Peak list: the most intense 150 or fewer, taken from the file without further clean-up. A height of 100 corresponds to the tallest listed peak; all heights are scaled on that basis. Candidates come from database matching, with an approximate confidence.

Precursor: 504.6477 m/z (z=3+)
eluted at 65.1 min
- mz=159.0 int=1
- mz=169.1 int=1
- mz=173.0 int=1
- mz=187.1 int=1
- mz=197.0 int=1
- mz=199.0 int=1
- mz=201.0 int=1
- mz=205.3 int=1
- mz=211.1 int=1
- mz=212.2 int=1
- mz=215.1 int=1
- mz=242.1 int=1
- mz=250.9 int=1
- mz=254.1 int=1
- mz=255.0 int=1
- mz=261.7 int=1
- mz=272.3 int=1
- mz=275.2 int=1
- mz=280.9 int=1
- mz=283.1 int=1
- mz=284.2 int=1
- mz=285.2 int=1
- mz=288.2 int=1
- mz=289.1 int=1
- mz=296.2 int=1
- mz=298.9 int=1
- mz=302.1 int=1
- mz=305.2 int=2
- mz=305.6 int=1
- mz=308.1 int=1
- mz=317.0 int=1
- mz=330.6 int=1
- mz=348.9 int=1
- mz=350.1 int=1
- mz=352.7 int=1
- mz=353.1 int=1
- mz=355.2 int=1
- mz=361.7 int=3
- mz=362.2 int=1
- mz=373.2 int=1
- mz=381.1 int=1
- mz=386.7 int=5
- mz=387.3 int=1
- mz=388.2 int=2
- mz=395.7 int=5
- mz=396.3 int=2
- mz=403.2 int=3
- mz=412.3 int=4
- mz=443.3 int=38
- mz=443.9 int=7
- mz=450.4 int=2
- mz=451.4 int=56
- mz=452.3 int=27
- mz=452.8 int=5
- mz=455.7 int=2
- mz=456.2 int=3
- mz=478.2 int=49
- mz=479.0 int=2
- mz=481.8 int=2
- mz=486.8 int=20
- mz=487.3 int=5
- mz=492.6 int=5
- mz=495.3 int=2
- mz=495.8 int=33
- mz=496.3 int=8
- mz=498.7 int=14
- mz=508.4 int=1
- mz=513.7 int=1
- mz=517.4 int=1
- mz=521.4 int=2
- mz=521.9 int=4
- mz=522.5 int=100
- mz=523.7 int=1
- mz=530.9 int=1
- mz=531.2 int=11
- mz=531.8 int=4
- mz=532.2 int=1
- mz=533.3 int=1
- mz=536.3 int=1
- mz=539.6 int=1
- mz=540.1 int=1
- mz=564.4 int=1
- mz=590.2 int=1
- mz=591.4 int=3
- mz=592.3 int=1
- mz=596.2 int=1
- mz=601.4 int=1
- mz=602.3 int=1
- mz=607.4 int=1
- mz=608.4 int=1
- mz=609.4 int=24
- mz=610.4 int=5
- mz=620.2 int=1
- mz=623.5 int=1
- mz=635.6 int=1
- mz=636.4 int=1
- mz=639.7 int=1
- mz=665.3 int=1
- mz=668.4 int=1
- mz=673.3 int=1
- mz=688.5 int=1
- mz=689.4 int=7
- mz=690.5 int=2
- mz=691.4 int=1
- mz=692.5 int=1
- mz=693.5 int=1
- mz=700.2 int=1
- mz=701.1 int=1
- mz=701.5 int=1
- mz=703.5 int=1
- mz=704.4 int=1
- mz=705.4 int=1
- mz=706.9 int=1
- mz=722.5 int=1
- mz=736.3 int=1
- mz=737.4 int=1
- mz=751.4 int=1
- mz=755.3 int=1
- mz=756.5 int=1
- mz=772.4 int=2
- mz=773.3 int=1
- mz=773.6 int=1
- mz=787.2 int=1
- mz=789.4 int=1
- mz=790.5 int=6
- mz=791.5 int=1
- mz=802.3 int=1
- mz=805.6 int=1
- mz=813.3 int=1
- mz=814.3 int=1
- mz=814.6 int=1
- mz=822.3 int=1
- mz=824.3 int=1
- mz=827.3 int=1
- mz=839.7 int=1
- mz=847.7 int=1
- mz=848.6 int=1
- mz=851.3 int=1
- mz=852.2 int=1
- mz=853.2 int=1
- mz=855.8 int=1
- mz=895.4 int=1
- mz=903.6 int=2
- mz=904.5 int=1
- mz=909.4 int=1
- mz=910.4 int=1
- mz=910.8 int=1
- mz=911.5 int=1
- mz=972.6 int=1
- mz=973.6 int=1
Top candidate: [+304.2071]-VEGVTLSAK[+304.2071]
Match confidence: firm
Mods: a TMTpro tag on the N-terminus and a TMTpro tag on K9 | Precursor error: -0.2 ppm | Matched intensity: 66% | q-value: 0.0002
Peaks accounted for: y4++ = 361.7, b5-H2O++ = 386.7, b5++ = 395.7, y5++ = 412.3, b6-H2O++ = 443.3, y1 = 451.4, b7-H2O++ = 486.8, b7++ = 495.8, precursor-H2O+++ = 498.7, y2 or b8-H2O++ = 522.5, b8++ = 531.2, y3-H2O = 591.4, y3-H2O isotope = 592.3, y3 = 609.4, y3 isotope = 610.4, b4 = 689.4, b4 isotope = 690.5, b5-H2O = 772.4, b5-H2O isotope = 773.3, b5 = 790.5, b5 isotope = 791.5

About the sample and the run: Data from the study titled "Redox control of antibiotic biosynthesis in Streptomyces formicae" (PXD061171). Organism: Streptomyces formicae. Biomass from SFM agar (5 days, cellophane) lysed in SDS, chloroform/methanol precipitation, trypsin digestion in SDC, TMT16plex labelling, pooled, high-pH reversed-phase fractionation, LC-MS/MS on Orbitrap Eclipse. The sample: material: whole-cell biomass; medium: SFM agar; time: 5 days growth. Enzymatic digestion was performed using trypsin. Spectra from Orbitrap Eclipse, fragmentation method CID. Low-resolution MS/MS; allow 0.5 m/z on fragment masses.